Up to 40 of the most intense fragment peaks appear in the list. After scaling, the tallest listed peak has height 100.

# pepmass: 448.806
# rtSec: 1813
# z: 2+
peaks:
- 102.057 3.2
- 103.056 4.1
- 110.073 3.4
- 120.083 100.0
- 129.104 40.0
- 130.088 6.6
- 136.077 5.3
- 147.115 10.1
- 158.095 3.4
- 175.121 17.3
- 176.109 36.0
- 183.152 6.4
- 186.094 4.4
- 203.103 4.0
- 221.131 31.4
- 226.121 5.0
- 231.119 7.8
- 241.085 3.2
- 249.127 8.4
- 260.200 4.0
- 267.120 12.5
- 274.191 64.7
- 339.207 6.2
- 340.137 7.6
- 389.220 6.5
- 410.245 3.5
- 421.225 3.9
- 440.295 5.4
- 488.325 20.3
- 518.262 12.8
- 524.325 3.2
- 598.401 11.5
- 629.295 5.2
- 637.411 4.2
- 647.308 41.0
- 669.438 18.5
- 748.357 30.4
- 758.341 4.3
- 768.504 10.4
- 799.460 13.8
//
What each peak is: y1 +K (147.115) | y2 +I (260.200) | y5 +PQI (598.401) | y6 +A (669.438) | y7 +V (768.504) | b5 (524.325) | b6 +I (637.411) | y1-H2O (129.104) | y1-NH3 (130.088) | parent-NH3^2 (440.295)
Proposed peptide: KVAPQIIK
Confidence: strong
Modifications: none | Explained intensity: 19% | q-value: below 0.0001 | From protein: CamS family sex pheromone protein (KII88_06950, A0AB35G0G3) | Taxon: Leuconostoc gelidum
Probably mixed in: FTEEDVR [z=2] - y1 (175.121) | b2 (249.127) | y2 (274.191) | y3 (389.220) | y4 (518.262) | y5 (647.308) | y6 (748.357)

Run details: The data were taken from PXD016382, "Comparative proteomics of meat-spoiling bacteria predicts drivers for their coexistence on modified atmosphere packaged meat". Sample details: material: bacterial cells; medium: meat simulation medium; time: exponential growth phase. Digestion protease: trypsin. Peptides were fragmented with HCD and the spectra were recorded on Q Exactive HF-X.